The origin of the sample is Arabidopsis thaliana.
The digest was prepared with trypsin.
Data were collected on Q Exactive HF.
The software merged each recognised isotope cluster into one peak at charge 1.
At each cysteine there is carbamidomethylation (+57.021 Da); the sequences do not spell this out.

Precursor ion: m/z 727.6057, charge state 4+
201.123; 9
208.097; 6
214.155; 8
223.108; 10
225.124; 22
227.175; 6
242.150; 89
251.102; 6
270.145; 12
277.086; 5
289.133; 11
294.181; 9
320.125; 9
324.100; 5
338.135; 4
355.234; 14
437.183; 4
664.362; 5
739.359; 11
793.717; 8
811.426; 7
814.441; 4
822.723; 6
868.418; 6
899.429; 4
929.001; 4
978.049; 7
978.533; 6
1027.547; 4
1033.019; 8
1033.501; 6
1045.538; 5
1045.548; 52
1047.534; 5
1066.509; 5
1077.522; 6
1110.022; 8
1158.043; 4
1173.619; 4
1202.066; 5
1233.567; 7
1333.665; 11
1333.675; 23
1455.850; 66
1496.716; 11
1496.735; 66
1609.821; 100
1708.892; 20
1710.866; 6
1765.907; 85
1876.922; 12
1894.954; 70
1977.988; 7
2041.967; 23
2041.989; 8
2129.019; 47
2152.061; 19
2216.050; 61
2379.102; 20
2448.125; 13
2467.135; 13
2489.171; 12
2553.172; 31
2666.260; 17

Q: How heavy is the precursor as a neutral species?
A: That works out to 2906.394 Da: (m/z − 1.00728) × 4.

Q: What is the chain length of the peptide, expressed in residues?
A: Length: 24 residues.

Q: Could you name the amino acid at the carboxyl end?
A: Lysine, symbol K.

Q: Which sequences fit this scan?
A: LQLSSYSSM(ox)EGVLYCKPHFEQLFK
Confidence: 99%
Also possible: none

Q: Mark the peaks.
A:
- y2, 294.18
- y5, 664.36
- y8, 1045.55
- y10, 1333.68
- y11, 1496.74
- y12, 1609.82
- y13, 1708.89
- y14, 1765.91
- y15, 1894.95
- y16, 2041.99
- y17, 2129.02
- y18, 2216.05
- y18(3+), 739.36
- y19, 2379.10
- y19(3+), 793.72
- y20(2+), 1233.57
- y20(3+), 822.72
- y21, 2553.17
- y22, 2666.26
- b2, 242.15
- b3, 355.23
- y16-64, 1977.99
- y18-64, 2152.06
- y20-18, 2448.13
- y21-64, 2489.17
- b2-17, 225.12
- a2, 214.16
- internal-LS, 201.12
- internal-SY-28, 223.11
- internal-SY, 251.10
- internal-M(ox)E, 277.09
- internal-CK, 289.13
- internal-SSY-18, 320.13
- internal-YC, 324.10
- internal-SSY, 338.14
- internal-LYC, 437.18

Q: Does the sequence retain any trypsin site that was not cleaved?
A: No missed cleavages.

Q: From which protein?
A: LIM domain-containing protein WLIM2b (WLIM2B, Q9M047), residues 44 to 67 (not unique: other genes encoding it, 2).

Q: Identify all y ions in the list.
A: y2, y5, y8, y10, y11, y12, y13, y14, y15, y16, y17, y18, y19, y20, y21 and y22.

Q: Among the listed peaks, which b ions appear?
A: b2 and b3.